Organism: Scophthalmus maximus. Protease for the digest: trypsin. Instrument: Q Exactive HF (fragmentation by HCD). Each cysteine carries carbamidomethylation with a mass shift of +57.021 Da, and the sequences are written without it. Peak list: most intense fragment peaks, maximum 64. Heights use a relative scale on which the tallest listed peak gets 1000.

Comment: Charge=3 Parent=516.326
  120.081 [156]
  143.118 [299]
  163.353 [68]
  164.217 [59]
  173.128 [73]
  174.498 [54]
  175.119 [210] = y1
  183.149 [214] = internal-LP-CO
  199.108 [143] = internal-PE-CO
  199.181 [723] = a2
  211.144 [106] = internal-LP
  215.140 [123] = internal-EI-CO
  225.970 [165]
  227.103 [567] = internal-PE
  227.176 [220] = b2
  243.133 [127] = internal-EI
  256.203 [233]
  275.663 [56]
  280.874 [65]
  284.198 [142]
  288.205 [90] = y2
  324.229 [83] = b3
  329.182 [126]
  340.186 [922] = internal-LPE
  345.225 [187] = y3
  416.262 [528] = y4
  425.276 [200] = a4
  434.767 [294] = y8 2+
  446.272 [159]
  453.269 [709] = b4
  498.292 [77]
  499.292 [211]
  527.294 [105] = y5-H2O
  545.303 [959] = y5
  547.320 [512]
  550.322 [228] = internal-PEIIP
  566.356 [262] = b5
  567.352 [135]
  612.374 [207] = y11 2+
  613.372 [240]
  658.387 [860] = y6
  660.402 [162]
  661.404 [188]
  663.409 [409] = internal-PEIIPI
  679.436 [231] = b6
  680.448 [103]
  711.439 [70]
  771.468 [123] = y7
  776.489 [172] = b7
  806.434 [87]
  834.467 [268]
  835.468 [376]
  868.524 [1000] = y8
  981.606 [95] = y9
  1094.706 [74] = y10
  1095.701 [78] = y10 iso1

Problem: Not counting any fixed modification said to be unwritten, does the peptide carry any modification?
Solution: No, none to report.

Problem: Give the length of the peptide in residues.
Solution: 14 amino acid residues.

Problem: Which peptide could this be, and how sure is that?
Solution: ILPEIIPILEAGLR
Probability: 99%

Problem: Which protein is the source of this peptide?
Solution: Putative translational activator GCN1 (SMAX5B_009537, A0A2U9BTD6), residues 1958 to 1971 (not unique: other genes encoding it, 2).

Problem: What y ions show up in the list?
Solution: y1, y2, y3, y4, y5, y6, y7, y8, y9, y10 and y11.

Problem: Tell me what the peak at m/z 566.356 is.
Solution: Identity of m/z 566.356: b5 - the first 5 residues (ILPEI), charge 1+.

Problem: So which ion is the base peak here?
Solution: m/z 868.524, ion y8, the last 8 residues (PILEAGLR), charge 1+.